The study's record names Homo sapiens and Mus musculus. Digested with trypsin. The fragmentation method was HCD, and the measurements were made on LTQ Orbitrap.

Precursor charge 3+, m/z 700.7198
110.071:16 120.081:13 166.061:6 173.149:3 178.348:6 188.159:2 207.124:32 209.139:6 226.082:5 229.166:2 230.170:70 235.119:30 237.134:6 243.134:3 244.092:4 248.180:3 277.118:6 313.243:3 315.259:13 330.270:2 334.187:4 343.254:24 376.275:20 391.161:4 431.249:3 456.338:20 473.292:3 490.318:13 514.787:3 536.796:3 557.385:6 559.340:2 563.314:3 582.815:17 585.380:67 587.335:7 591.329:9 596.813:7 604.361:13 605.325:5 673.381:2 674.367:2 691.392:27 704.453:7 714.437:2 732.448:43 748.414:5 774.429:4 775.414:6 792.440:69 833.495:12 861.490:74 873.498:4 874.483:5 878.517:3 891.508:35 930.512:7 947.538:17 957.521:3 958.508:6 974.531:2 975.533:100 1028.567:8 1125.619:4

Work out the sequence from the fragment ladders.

Precursor m/z 700.7198 at 3+ works out to 2099.138 Da neutral mass.

y ladder (C-terminus first), start = water + proton (19.018):
y1 376.275: +357.257 = K(+229.16)
y2 490.318: +114.043 = N
y3 604.361: +114.043 = N
y4 691.392: +87.031 = S
y5 792.440: +101.048 = T
y6 891.508: +99.068 = V
y7 1028.567: +137.059 = H
y8 1125.619: +97.052 = P
Gap from the last y ion to MH+: 974.53 = a gap that this step does not resolve

Beginning at a proton (1.007), read the b ions from the N-terminus:
b1 343.254: +342.247 = L/I with the terminal +229.16
b2 456.338: +113.084 = L/I
b3 585.380: +129.042 = E
b4 732.448: +147.068 = F
b5 861.490: +129.042 = E
b6 975.533: +114.043 = N

The spectrum is assigned to (+229.16)-ILEFENPHVTSNNK(+229.16), calculated mass 2099.142 Da. The steps do not tell L from I, so the letters chosen there are not shown by the ladders.

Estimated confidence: near certain
Peak labels: 110.071: immonium H, 120.081: immonium F, 207.124: internal-PH-CO, 209.139: internal-HV-CO, 226.082: internal-EN-H2O, 230.170: whole tag, 235.119: internal-PH, 237.134: internal-HV, 243.134: internal-LE, 244.092: internal-EN, 277.118: internal-EF, 315.259: a1, 334.187: internal-PHV, 343.254: b1, 376.275: y1, 391.161: internal-FEN, 456.338: b2, 473.292: y2-NH3, 490.318: y2, 514.787: y7 2+, 557.385: a3, 563.314: y8 2+, 585.380: b3, 587.335: y3-NH3, 596.813: b8-NH3 2+, 604.361: y3, 605.325: b8 2+, 673.381: y4-H2O, 674.367: y4-NH3, 691.392: y4, 704.453: a4, 714.437: b4-H2O, 732.448: b4, 774.429: y5-H2O, 775.414: y5-NH3, 792.440: y5, 833.495: a5, 861.490: b5, 873.498: y6-H2O, 874.483: y6-NH3, 891.508: y6, 947.538: a6, 957.521: b6-H2O, 958.508: b6-NH3, 975.533: b6, 1028.567: y7, 1125.619: y8